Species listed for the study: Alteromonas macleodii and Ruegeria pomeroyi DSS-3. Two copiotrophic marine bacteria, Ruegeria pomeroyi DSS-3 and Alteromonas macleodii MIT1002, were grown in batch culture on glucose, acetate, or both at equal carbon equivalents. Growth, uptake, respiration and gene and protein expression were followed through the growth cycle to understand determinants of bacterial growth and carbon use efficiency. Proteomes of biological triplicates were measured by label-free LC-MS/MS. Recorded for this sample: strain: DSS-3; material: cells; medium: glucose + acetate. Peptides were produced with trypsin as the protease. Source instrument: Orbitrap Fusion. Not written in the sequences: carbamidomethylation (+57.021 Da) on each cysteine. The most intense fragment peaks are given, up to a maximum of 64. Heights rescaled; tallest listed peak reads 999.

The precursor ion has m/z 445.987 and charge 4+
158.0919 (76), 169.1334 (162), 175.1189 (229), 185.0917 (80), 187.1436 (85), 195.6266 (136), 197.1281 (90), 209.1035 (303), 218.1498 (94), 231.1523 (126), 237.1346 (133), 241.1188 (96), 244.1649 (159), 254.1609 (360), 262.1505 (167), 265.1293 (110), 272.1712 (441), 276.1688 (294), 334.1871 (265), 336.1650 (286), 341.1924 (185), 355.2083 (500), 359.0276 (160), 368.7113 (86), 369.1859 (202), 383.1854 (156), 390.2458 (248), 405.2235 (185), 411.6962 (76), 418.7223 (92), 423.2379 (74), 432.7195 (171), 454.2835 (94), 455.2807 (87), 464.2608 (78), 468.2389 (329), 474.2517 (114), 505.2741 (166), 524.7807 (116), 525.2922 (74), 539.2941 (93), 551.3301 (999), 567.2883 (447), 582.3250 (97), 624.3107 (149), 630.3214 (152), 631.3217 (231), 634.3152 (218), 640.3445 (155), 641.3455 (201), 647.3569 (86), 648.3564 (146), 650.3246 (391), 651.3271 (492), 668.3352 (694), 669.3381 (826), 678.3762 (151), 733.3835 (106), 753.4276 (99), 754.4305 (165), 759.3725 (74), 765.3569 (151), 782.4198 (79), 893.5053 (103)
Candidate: LENRDHVALVEDSRK - fairly high, 90%
Formula: C74H125N25O26; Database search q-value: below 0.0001; Source protein: Alanine--tRNA ligase (alaS, Q5LRU1); Protein's organism: Ruegeria pomeroyi; Order not shown by the fragments: L1-H6, S13-K15
Explained peaks:
158.0919 76 unknown
169.1334 162 unknown
175.1189 229 unknown
185.0917 80 unknown
187.1436 85 unknown
195.6266 136 y3++
197.1281 90 unknown
209.1035 303 unknown
218.1498 94 unknown
231.1523 126 unknown
237.1346 133 unknown
241.1188 96 unknown
244.1649 159 unknown
254.1609 360 unknown
262.1505 167 unknown
265.1293 110 unknown
272.1712 441 unknown
276.1688 294 unknown
334.1871 265 unknown
336.1650 286 unknown
341.1924 185 unknown
355.2083 500 unknown
359.0276 160 unknown
368.7113 86 unknown
369.1859 202 unknown
383.1854 156 b6++
390.2458 248 y3
405.2235 185 unknown
411.6962 76 unknown
418.7223 92 unknown
423.2379 74 unknown
432.7195 171 b7++
454.2835 94 unknown
455.2807 87 unknown
464.2608 78 unknown
468.2389 329 b8++
474.2517 114 unknown
505.2741 166 y4
524.7807 116 b9++
525.2922 74 unknown
539.2941 93 unknown
551.3301 999 unknown
567.2883 447 unknown
582.3250 97 unknown
624.3107 149 unknown
630.3214 152 b11-NH3++
631.3217 231 unknown
634.3152 218 y5
640.3445 155 unknown
641.3455 201 unknown
647.3569 86 unknown
648.3564 146 unknown
650.3246 391 unknown
651.3271 492 unknown
668.3352 694 unknown
669.3381 826 unknown
678.3762 151 unknown
733.3835 106 y6
753.4276 99 unknown
754.4305 165 unknown
759.3725 74 unknown
765.3569 151 b6
782.4198 79 unknown
893.5053 103 unknown
Probable co-eluting peptide: RPSPETIPVHAK [z=3] - y2 at 218.1498, b2 at 254.1609, b3 at 341.1924, y3 at 355.2083, y5 at 551.3301, b5 at 567.2883, b6 at 668.3352